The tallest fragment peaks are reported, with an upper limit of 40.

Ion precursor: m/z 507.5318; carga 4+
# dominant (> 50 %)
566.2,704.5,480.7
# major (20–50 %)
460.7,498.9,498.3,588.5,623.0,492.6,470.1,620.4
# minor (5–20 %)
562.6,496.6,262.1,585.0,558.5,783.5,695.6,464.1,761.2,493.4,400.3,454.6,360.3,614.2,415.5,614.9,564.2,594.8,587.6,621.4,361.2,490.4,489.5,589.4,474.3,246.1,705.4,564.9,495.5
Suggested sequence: TNRSETKKAVEYIFNVK - 90%
PTMs: none | Backbone bonds with an ion: 7 of 16 | Organism: Mesomycoplasma hyopneumoniae
Explained peaks:
- 246.1: y2 +VK
- 360.3: y3 +N
- 620.4: y5 +IF
- 783.5: y6 +Y
- 480.7: y12(3+)
- 588.5: b5
- 558.5: b10(2+)
- 623.0: b11(2+) +E
- 704.5: b12(2+) +Y
- 470.1: b12(3+)
- 761.2: b13(2+) +I
- 594.8: b15(3+) +FN
- 490.4: y4-NH3
- 589.4: b5+i
- 621.4: y5+i

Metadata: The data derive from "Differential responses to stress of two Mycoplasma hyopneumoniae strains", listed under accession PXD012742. The study covers Mesomycoplasma hyopneumoniae J and Mesomycoplasma hyopneumoniae 7448. Protein extracts TCA-acetone precipitated, urea solubilised, reduced, alkylated, trypsin digested, HLB desalted; nanoLC on PepMap C18 with Orbitrap Elite data-dependent top-15 MS/MS, two technical replicates per biological replicate. Conditions of this sample: strain: 7448; treatment: control (no stress). Digestion of the proteins employed trypsin. Recorded with CID fragmentation (instrument: LTQ Orbitrap Elite). MS2 resolution: low (0.5 m/z tolerance).